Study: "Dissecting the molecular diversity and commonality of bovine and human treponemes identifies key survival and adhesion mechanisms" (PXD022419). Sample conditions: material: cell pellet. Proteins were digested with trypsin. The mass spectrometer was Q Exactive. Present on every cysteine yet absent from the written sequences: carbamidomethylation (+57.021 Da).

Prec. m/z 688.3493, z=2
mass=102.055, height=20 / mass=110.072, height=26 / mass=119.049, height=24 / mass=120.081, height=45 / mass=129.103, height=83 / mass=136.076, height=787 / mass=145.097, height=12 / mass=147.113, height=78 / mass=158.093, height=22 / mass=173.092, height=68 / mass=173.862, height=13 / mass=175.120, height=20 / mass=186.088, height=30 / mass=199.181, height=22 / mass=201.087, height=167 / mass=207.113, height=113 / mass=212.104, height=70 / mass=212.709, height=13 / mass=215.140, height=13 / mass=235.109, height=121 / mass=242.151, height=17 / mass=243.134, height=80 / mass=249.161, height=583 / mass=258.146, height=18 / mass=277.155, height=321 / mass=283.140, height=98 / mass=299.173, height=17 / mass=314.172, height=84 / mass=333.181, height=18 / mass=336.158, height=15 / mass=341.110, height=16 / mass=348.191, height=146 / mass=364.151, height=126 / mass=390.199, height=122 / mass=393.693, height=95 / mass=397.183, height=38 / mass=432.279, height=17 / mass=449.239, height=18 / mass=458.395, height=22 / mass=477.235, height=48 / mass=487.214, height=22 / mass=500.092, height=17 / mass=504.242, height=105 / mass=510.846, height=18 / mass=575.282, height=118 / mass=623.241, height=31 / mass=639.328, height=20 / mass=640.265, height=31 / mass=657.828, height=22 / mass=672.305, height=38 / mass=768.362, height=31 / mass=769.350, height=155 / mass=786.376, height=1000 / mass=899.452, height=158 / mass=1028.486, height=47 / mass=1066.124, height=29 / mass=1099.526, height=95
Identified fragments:
102.055,E immonium
129.103,y1-H2O
136.076,Y immonium
147.113,y1
158.093,internal NA-CO
173.092,internal AE-CO
186.088,internal NA
201.087,internal AE
207.113,internal YA-CO
212.104,internal PN
215.140,internal EL-CO
235.109,internal YA
243.134,internal EL
249.161,a2
258.146,y2-H2O
277.155,b2
283.140,internal PNA
314.172,internal AEL
333.181,y3
336.158,y7-H2O^2+
348.191,b3
364.151,internal YAE
390.199,y4
393.693,y8^2+
397.183,internal PNAN
449.239,a4
477.235,b4
487.214,y5-NH3
504.242,y5
575.282,y6
672.305,y7-NH3
768.362,y8-H2O
769.350,y8-NH3
786.376,y8
899.452,y9
1028.486,y10
1099.526,y11
Putative IDs:
1. LYAELPNANGGEK - secure, 99%
Modifications: none | Molecular formula: C60H94N16O21 | Calculated monoisotopic mass: 1374.6779 Da | Error: +4.4 ppm | Matched intensity: 92% | Bonds covered: 9 of 12 | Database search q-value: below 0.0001 | Observed mass: 1374.684 Da